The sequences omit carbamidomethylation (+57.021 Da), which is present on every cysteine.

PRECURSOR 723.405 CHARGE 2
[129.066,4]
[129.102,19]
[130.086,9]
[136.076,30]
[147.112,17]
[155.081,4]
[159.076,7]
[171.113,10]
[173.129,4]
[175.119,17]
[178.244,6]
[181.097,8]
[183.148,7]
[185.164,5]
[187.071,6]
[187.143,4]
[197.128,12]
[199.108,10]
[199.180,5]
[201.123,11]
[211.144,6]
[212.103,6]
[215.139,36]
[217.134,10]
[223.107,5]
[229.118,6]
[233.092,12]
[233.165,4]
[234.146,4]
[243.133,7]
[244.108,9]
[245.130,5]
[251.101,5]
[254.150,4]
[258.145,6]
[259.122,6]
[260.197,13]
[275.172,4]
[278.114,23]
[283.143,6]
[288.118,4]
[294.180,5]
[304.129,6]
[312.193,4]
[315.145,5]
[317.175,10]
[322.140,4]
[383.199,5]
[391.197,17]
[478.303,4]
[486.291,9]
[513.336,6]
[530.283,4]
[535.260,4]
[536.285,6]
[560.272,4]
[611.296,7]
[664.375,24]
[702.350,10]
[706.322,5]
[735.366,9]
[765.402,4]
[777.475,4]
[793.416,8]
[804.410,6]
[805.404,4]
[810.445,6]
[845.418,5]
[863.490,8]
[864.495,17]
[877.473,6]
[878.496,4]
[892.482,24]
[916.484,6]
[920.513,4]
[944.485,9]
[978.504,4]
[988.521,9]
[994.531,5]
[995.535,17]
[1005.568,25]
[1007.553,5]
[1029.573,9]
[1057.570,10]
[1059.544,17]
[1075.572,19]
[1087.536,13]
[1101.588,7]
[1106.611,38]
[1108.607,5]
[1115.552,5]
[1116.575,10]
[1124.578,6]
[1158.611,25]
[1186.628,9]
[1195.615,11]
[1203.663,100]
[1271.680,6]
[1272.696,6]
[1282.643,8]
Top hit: ELPTIVEPWVLK plus a sodium ion in place of a proton (+21.982 Da), site not determined
Estimated confidence: strong
Also possible: n/a
Measured neutral mass: 1444.795 Da
Peaks accounted for: 147.112 [y1]; 260.197 [y2]; 793.416 [y6]; 892.482 [y7]; 1005.568 [y8]; 1106.611 [y9]; 1203.663 [y10]; 243.133 [b2]; 804.410 [b7]; 1087.536 [b9]; 1186.628 [b10]; 129.102 [y1-H2O]; 130.086 [y1-NH3]; 215.139 [a2]; 312.193 [a3]; 1059.544 [a9]; 1158.611 [a10]

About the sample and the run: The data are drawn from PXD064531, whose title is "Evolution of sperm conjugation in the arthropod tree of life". The digest was prepared with trypsin. Mass spectrometer used: Orbitrap Fusion Lumos.